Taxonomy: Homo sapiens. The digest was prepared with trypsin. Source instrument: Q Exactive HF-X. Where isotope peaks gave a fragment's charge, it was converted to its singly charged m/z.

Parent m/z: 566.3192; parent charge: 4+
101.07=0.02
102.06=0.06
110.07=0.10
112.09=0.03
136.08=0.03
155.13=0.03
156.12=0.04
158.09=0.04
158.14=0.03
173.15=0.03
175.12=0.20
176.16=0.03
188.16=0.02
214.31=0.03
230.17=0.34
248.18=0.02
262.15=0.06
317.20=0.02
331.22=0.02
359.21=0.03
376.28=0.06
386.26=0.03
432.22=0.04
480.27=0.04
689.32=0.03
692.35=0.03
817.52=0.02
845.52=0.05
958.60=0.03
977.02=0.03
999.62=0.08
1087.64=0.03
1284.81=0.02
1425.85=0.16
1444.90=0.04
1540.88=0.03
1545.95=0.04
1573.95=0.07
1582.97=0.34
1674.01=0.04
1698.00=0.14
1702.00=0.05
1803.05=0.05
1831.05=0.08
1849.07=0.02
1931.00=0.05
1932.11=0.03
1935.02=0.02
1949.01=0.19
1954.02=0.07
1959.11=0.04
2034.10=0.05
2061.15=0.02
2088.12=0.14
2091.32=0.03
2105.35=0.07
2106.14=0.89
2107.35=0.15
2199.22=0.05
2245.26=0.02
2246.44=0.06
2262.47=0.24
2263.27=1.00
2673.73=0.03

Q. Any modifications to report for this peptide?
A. Yes, the peptide carries a TMT 6/10/11-plex tag on the N-terminus, a TMT 6/10/11-plex tag on K2 and a TMT 6/10/11-plex tag on K6.

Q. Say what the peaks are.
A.
y1	175.12
y3	432.22
y5	689.32
b1	359.21
b3	845.52
b4	958.60
b5	1087.64
b6	1444.90
b7	1573.95
b8	1702.00
b9	1831.05
b10	1959.11
y1-NH3	158.09
a1	331.22
a3	817.52
a7	1545.95
a8	1674.01
a9	1803.05
Q immonium	101.07
E immonium	102.06
R-NH3 immonium	112.09
whole tag	230.17

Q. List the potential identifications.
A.
  (+229.16)-EK(+229.16)ELEK(+229.16)EQEQER - 99%

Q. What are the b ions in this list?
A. b1, b3, b4, b5, b6, b7, b8, b9 and b10.